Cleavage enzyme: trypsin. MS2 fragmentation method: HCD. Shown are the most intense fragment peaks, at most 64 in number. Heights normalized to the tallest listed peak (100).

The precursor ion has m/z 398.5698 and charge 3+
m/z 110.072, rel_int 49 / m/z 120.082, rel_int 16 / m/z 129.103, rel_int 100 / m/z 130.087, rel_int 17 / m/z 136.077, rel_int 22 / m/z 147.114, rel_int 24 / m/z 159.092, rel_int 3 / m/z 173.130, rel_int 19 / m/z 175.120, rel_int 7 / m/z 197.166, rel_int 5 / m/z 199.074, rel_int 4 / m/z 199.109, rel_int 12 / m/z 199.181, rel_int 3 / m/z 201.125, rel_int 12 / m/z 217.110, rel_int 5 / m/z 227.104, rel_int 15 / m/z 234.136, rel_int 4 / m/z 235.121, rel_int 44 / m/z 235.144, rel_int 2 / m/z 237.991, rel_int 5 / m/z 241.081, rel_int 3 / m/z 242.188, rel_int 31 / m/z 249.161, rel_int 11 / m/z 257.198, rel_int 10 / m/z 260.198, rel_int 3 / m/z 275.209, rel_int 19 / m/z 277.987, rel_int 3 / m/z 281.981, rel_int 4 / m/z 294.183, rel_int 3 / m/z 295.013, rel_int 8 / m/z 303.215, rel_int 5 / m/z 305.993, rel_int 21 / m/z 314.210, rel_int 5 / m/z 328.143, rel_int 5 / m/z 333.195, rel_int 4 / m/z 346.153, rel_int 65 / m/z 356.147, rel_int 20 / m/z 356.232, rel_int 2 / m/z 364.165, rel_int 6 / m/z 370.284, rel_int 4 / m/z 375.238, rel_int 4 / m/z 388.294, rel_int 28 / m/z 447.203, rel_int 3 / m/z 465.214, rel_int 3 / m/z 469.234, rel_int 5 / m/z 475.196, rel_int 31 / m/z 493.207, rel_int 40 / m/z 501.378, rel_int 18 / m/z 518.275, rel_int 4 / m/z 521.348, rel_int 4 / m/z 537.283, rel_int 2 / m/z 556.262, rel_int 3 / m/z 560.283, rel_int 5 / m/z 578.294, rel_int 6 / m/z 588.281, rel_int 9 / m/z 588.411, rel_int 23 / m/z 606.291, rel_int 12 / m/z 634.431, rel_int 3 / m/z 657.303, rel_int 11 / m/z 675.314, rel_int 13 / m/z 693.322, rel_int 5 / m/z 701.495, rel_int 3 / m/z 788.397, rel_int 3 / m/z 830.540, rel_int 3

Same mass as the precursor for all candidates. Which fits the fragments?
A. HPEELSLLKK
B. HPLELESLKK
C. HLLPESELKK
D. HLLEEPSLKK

A = HPEELSLLKK.

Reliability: 99%
Peak annotations: 110.07 imm. H, 129.10 y1-H2O, 130.09 y1-NH3, 147.11 y1, 173.13 LS-CO internal, 199.11 PE-CO internal, 201.13 LS internal, 217.11 b2-H2O, 227.10 PE internal, 235.12 b2, 242.19 LK internal, 257.20 y2-H2O, 275.21 y2, 314.21 LSL internal, 346.15 b3-H2O, 356.15 PEE internal, 364.17 b3, 370.28 y3-H2O, 388.29 y3, 465.21 a4, 469.23 PEEL internal, 475.20 b4-H2O, 493.21 b4, 501.38 y4, 556.26 PEELS internal, 578.29 a5, 588.28 b5-H2O, 588.41 y5, 606.29 b5, 675.31 b6-H2O, 693.32 b6, 701.50 y6, 788.40 b7-H2O, 830.54 y7